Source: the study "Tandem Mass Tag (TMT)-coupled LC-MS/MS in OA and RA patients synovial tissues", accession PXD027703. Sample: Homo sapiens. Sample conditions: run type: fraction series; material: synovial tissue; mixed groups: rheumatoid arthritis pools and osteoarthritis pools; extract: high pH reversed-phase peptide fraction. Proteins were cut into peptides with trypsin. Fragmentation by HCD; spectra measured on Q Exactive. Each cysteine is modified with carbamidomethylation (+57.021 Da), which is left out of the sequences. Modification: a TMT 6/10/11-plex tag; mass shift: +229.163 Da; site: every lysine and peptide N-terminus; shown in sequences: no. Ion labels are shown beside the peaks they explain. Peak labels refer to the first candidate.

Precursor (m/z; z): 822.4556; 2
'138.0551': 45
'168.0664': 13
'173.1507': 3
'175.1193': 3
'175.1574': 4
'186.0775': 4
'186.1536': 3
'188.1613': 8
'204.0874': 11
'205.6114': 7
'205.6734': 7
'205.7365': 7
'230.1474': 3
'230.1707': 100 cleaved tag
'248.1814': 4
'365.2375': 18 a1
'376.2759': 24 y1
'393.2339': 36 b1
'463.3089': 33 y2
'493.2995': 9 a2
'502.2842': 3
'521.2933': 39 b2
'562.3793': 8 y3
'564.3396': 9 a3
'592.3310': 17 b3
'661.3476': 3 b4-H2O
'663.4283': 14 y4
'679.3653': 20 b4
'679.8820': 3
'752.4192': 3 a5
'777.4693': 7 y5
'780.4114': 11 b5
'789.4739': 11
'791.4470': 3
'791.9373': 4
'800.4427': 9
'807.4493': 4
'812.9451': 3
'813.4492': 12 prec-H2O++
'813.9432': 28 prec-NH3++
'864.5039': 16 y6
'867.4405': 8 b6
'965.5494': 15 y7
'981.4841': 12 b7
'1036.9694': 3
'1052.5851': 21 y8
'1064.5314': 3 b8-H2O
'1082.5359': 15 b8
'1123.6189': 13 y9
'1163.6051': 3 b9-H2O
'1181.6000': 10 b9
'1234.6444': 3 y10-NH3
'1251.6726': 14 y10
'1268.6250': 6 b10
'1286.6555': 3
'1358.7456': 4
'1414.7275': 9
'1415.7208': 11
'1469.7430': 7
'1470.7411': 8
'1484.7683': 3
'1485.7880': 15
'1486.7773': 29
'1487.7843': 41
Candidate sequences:
  YQASTSNTVSK	near certain, 99%
Modified residues: only the fixed ones
Monoisotopic mass: 1642.8932 Da
Bond coverage: 10 of 10
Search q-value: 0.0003
Protein: Caveolae-associated protein 2 (CAVIN2, O95810)
Protein's organism: Homo sapiens
Order taken from the database: none